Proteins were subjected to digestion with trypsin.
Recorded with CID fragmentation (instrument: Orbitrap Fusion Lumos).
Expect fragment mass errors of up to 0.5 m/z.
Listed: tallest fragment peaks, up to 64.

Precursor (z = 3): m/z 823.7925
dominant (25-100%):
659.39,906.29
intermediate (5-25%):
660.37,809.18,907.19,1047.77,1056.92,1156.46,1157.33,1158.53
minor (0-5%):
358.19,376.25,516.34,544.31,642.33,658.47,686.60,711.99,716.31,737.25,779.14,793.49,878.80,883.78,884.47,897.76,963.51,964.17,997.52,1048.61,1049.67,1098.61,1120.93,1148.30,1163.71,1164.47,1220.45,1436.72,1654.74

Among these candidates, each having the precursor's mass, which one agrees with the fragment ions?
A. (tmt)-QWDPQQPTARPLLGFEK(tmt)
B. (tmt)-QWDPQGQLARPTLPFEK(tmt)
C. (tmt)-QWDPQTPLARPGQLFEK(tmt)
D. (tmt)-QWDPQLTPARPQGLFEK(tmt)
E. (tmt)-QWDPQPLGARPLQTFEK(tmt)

Answer: D ((tmt)-QWDPQLTPARPQGLFEK(tmt)).

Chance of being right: 99%
Labelled peaks:
358.19,b1
544.31,b2
659.39,b3
660.37,b3 13C
686.60,y10++
711.99,b10++
793.49,y12++
884.47,b5
906.29,y14++
997.52,b6
1056.92,y16++
1098.61,b7